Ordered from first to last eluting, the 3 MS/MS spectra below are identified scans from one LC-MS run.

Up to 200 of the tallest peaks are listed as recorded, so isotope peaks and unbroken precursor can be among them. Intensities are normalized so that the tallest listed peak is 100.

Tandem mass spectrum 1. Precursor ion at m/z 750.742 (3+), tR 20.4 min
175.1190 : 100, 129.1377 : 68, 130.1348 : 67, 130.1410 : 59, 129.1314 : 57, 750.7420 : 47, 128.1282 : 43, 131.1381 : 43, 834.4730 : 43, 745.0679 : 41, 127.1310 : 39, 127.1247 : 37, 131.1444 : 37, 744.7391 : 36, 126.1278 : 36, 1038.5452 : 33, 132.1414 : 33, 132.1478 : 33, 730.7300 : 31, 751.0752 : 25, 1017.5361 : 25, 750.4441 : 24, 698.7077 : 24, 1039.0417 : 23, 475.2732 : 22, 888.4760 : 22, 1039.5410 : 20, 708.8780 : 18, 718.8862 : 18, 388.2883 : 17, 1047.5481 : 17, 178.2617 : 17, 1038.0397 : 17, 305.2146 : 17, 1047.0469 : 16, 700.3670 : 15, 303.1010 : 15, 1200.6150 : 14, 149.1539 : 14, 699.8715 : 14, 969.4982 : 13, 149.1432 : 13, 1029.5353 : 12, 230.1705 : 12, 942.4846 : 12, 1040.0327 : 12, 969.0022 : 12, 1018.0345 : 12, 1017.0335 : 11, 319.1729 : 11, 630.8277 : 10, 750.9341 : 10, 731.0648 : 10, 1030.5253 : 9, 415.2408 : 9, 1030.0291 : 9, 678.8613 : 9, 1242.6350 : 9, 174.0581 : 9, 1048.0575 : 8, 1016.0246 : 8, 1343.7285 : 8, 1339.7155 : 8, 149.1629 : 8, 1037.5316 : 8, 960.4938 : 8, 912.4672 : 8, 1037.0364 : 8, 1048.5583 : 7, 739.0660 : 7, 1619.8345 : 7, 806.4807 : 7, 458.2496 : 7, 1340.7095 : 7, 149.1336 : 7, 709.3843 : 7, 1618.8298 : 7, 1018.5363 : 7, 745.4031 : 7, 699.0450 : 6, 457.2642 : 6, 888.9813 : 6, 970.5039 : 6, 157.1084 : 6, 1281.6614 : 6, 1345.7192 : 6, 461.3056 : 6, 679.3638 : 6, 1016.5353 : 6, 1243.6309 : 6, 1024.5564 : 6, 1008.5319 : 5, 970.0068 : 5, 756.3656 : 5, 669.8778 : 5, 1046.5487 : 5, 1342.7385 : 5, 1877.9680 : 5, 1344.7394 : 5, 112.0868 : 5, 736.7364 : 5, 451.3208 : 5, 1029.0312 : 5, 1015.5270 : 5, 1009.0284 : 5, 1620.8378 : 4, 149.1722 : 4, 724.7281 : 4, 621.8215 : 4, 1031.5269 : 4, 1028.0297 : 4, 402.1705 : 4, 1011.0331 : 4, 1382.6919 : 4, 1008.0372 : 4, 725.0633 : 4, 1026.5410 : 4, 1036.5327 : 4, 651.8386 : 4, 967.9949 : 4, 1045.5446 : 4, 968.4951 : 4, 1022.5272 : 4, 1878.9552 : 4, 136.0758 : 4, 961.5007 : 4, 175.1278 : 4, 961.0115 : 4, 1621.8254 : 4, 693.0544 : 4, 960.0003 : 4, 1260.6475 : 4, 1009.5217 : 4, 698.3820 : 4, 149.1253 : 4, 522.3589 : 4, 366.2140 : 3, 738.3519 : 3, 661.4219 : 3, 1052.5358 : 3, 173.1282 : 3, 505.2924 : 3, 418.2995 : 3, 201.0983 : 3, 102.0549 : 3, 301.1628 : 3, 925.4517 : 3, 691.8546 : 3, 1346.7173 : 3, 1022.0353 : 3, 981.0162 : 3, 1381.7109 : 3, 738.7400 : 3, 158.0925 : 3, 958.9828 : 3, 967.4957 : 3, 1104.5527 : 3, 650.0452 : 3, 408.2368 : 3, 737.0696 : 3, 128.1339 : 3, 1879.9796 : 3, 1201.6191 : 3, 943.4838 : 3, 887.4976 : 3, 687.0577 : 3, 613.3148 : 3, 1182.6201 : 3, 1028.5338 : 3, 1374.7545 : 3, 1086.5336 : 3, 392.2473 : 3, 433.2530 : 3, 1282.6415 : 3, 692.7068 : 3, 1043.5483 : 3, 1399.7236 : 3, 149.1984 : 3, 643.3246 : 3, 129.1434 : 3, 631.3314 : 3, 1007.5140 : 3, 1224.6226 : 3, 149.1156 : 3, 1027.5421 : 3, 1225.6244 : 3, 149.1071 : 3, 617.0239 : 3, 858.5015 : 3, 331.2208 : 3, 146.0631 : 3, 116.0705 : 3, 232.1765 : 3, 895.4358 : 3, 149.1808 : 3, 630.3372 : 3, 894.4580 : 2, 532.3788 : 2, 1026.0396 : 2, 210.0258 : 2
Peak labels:
imm. E 102.0549
imm. R-NH3 112.0868
reporter ion 126.1278
reporter ion 127.1247
reporter ion 127.1310
reporter ion 128.1282
reporter ion 128.1339
reporter ion 129.1314
reporter ion 129.1377
reporter ion 129.1434
reporter ion 130.1348
reporter ion 130.1410
reporter ion 131.1381
reporter ion 131.1444
reporter ion 132.1414
reporter ion 132.1478
a1 146.0631
y1-H2O 157.1084
y1-NH3 158.0925
b1 174.0581
y1 175.1190
int. SGR 301.1628
b2 303.1010
cleaved tag 305.2146
y2 331.2208
b3 402.1705
int. PPGR 408.2368
y4-H2O 457.2642
y4-NH3 458.2496
y4 475.2732
y14+++ 617.0239
y15+++ 650.0452
y12-NH3++ 651.8386
int. EVK[+304.2071] 661.4219
b9++ 669.8778
y16+++ 693.0544
y13-H2O++ 699.8715
y13-NH3++ 700.3670
y13++ 708.8780
y13++ iso1 709.3843
parent-H2O+++ 744.7391
parent-H2O+++ iso1 745.0679
parent-H2O+++ iso2 745.4031
parent+++ 750.7420
parent+++ iso1 751.0752
a4 806.4807
b4 834.4730
b13++ 888.4760
b13++ iso1 888.9813
y8-H2O 894.4580
y8-NH3 895.4358
y8 912.4672
b15++ 960.4938
b16-H2O++ 1029.5353
b16-H2O++ iso1 1030.0291
b16-H2O++ iso2 1030.5253
b16++ 1038.5452
b16++ iso1 1039.0417
b16++ iso2 1039.5410
y13-NH3 1399.7236
Candidates, best first:
  [+42.0106]-MEVK[+304.2071]PPPGRPQPDSGRR (99%)

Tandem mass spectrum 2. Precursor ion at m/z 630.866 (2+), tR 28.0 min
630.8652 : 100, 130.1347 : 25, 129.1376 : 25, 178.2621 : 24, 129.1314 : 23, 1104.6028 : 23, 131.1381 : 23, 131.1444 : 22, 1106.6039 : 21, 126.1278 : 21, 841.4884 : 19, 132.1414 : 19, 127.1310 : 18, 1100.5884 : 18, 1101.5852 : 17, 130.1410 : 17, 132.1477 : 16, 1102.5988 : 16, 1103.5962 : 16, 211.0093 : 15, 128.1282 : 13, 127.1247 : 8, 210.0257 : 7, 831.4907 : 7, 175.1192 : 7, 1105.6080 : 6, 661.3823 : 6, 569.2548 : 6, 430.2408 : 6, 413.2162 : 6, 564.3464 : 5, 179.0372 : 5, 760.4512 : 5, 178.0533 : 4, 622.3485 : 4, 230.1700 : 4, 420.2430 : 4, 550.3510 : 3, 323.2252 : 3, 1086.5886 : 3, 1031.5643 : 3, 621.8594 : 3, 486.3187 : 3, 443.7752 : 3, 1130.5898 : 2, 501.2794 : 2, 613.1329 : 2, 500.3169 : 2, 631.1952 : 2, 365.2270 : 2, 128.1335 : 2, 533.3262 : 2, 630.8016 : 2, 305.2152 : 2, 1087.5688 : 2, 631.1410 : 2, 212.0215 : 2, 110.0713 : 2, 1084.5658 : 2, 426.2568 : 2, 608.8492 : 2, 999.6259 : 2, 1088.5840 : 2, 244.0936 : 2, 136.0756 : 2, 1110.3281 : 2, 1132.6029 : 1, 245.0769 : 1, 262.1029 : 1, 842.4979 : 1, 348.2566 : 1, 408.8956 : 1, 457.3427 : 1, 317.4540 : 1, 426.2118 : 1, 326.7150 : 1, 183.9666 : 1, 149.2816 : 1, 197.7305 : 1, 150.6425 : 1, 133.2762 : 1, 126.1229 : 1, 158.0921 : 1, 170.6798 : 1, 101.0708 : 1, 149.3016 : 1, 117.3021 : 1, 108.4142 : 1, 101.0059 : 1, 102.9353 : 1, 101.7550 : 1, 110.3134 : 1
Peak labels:
imm. Q 101.0708
reporter ion 126.1229
reporter ion 126.1278
reporter ion 127.1247
reporter ion 127.1310
reporter ion 128.1282
reporter ion 128.1335
reporter ion 129.1314
reporter ion 129.1376
reporter ion 130.1347
reporter ion 130.1410
reporter ion 131.1381
reporter ion 131.1444
reporter ion 132.1414
reporter ion 132.1477
y1-NH3 158.0921
y1 175.1192
cleaved tag 305.2152
y4-NH3 413.2162
b1 420.2430
y4 430.2408
y5 501.2794
b2 533.3262
parent-H2O++ 621.8594
parent-NH3++ 622.3485
parent++ 630.8652
b3 661.3823
b4 760.4512
b5 831.4907
y8 841.4884
y8 iso1 842.4979
Candidates, best first:
  [+304.2071]-DLQVAPGTR (99%)

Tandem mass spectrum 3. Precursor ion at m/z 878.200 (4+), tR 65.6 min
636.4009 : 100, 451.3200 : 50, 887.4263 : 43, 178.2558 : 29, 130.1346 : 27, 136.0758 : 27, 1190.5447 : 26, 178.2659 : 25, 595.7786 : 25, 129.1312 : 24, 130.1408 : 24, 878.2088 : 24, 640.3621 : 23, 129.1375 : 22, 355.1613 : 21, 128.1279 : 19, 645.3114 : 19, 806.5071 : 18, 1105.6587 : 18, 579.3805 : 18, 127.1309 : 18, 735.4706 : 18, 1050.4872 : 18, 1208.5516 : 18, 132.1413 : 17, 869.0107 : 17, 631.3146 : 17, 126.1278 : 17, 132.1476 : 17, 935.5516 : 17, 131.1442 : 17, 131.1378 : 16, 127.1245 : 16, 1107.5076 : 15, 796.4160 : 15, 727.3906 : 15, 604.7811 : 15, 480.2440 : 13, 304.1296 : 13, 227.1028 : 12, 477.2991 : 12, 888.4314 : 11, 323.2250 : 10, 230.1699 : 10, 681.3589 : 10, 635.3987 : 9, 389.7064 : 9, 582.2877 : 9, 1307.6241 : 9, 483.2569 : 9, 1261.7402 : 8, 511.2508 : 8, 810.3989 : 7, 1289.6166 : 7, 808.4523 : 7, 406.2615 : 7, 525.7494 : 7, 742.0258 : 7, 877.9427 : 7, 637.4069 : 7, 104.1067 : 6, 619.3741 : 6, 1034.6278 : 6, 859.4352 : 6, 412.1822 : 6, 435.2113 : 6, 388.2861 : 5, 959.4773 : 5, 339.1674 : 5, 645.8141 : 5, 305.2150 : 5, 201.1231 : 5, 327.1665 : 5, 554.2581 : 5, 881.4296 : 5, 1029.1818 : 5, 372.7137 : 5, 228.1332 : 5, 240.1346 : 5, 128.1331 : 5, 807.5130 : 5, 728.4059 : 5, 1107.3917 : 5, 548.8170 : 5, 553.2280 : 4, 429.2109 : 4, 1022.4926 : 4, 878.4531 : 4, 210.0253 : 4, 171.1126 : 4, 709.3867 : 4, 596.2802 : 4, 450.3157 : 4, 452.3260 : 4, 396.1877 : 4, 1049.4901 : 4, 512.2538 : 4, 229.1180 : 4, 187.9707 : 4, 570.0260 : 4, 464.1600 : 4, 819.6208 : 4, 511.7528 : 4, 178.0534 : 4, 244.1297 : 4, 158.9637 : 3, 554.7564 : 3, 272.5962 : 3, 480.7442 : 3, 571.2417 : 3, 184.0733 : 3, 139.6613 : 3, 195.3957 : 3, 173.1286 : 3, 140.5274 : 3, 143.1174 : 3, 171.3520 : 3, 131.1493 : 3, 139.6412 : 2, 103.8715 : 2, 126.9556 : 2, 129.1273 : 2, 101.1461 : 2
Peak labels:
reporter ion 126.1278
reporter ion 127.1245
reporter ion 127.1309
reporter ion 128.1279
reporter ion 128.1331
reporter ion 129.1273
reporter ion 129.1312
reporter ion 129.1375
reporter ion 130.1346
reporter ion 130.1408
reporter ion 131.1378
reporter ion 131.1442
reporter ion 131.1493
reporter ion 132.1413
reporter ion 132.1476
imm. Y 136.0758
int. VA-CO 143.1174
int. VA 171.1126
int. TV-CO 173.1286
int. TV 201.1231
int. EP 227.1028
int. LN 228.1332
int. VE 229.1180
cleaved tag 305.2150
int. PEQ 355.1613
b1 406.2615
int. PEQG 412.1822
y1 451.3200
y1 iso1 452.3260
b2 477.2991
int. PEQGV 511.2508
int. PEQGV iso1 512.2538
y2 579.3805
int. PEQGVA 582.2877
y3-NH3 619.3741
y3 636.4009
y3 iso1 637.4069
b3 640.3621
b4-H2O 709.3867
b4 727.3906
y4 735.4706
y5 806.5071
y5 iso1 807.5130
y13++ 808.4523
a5 859.4352
b5 887.4263
b5 iso1 888.4314
y6 935.5516
a6 1022.4926
y7 1034.6278
b6 1050.4872
y8 1105.6587
b7 1107.5076
b8-H2O 1190.5447
b8 1208.5516
y10 1261.7402
b9-H2O 1289.6166
b9 1307.6241
Candidates, best first:
  [+304.2071]-TAYSC[+57.0215]YGTVSSLNGEPEQGVAVEAVGQK[+304.2071] (99%)

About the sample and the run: Origin (species): Mus musculus. Sample details: material: heart. Proteins were subjected to digestion with trypsin. Instrument used: Orbitrap Fusion Lumos. Fragmentation used: HCD.